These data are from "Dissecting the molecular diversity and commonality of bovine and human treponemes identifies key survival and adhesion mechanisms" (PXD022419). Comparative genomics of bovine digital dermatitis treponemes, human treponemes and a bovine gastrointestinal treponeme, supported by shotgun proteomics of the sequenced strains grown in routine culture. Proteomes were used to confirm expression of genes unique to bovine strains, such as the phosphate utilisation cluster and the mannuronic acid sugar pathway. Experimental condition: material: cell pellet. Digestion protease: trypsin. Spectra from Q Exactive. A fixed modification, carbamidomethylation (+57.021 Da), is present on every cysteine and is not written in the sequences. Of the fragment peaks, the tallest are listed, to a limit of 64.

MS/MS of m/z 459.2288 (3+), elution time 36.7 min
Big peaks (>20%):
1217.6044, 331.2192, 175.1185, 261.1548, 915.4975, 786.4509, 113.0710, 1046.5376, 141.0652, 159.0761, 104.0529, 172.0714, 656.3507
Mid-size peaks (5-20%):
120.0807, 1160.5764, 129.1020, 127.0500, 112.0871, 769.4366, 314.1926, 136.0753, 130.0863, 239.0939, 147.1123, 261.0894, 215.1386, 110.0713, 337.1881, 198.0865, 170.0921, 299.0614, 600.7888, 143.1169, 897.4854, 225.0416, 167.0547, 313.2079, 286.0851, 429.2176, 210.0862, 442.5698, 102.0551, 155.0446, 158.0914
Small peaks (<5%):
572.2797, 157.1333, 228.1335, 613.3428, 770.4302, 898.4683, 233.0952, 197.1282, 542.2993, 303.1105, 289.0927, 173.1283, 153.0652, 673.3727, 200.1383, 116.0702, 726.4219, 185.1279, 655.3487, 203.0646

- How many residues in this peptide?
  A total of 12 residues.

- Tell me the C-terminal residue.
  Arginine (R).

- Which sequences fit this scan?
  GTGNMEINLDRR
How sure: 99%

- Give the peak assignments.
  102.0551 immonium E; 104.0529 immonium M; 112.0871 immonium R-NH3; 141.0652 b2-H2O; 158.0914 y1-NH3; 159.0761 b2; 172.0714 internal GN; 175.1185 y1; 198.0865 b3-H2O; 200.1383 internal IN-CO; 228.1335 internal IN; 233.0952 internal ME-CO; 261.0894 internal ME; 303.1105 internal GNM; 313.2079 y2-H2O; 314.1926 y2-NH3; 331.2192 y2; 337.1881 y5²⁺; 429.2176 y3-NH3; 542.2993 y4-NH3; 572.2797 y9-NH3²⁺; 600.7888 y10-NH3²⁺; 656.3507 y5-NH3; 673.3727 y5; 769.4366 y6-NH3; 786.4509 y6; 897.4854 y7-H2O; 898.4683 y7-NH3; 915.4975 y7; 1046.5376 y8; 1160.5764 y9; 1217.6044 y10

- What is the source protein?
  Transcription termination factor Rho (rho, A0AA87NL78, Treponema medium), residues 460 to 471.

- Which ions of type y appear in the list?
  y1, y2, y5, y6, y7, y8, y9 and y10.